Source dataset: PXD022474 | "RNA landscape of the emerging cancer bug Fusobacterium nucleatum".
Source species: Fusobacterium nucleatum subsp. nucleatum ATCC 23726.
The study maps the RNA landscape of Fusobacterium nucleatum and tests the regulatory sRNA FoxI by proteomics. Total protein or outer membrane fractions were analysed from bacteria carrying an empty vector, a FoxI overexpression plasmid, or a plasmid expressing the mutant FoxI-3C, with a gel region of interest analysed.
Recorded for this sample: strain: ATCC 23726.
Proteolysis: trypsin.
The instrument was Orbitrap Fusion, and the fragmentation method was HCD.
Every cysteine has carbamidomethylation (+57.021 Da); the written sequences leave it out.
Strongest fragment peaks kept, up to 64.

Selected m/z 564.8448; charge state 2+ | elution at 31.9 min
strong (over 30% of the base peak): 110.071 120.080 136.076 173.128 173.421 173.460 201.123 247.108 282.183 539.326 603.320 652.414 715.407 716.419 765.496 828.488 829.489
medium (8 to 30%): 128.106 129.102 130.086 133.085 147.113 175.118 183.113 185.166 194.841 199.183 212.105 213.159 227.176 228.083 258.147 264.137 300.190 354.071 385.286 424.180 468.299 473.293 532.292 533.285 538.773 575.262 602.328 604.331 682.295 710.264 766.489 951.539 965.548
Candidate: ISVILAPLM[Oxidation]R
Assignment confidence: almost certain
Other possibilities: -
Mods: oxidation on M9 | Chemical formula: C51H93N13O13S | Calculated monoisotopic mass: 1127.6737 Da | Precursor error: +1.2 ppm | Explained intensity: 41% | Source protein: Citrate lyase alpha chain (citF, D5RB15) | Taxon: Fusobacterium nucleatum | Precursor neutral mass: 1127.675 Da
Peaks accounted for: a2 = 173.128, b3-H2O = 282.183, y6-CH4SO = 652.414, y6 = 716.419, y7 = 829.489, y5-CH4SO = 539.326, y5 = 603.320, b2 = 201.123, y7-CH4SO = 765.496, y1 = 175.118, y4 = 532.292, b3 = 300.190, b2-H2O = 183.113